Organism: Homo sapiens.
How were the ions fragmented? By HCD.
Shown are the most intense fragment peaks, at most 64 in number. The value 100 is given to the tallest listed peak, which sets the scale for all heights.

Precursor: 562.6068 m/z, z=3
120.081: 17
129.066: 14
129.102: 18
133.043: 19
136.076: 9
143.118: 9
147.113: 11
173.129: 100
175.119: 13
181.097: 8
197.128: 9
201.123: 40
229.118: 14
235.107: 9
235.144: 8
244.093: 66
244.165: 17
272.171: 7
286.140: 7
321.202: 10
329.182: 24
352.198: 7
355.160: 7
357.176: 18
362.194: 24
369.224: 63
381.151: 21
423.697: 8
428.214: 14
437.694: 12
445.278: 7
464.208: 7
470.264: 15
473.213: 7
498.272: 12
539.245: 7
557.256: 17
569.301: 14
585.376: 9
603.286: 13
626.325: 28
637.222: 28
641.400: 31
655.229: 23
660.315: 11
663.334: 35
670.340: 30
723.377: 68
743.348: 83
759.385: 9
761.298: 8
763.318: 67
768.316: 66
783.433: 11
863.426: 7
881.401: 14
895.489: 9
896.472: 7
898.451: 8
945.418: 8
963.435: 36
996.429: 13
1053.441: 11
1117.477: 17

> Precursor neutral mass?
1684.799 Da, from (m/z − 1.00728) × 3.

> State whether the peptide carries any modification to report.
Yes, it bears carbamidomethylation on C3.

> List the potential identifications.
SLC[+57.0215]FRPSDPGAEPPR
Posterior probability: 99%
Also possible: none

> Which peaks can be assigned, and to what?
173.129: a2
743.348: y13++
723.377: y7
369.224: y3
201.123: b2
963.435: b8
663.334: y12++
626.325: y6
362.194: y7++
133.043: immonium C(cam)
120.081: immonium F
569.301: y5
129.066: int. GA
175.119: y1
498.272: y4
945.418: b8-H2O
473.213: b8-H2O++
272.171: y2
464.208: int. C[+57.0215]FR
352.198: y3-NH3
355.160: int. PGAE

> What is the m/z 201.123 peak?
m/z: 201.123 | Ion: b2 | Description: the first 2 residues (SL), charge 1+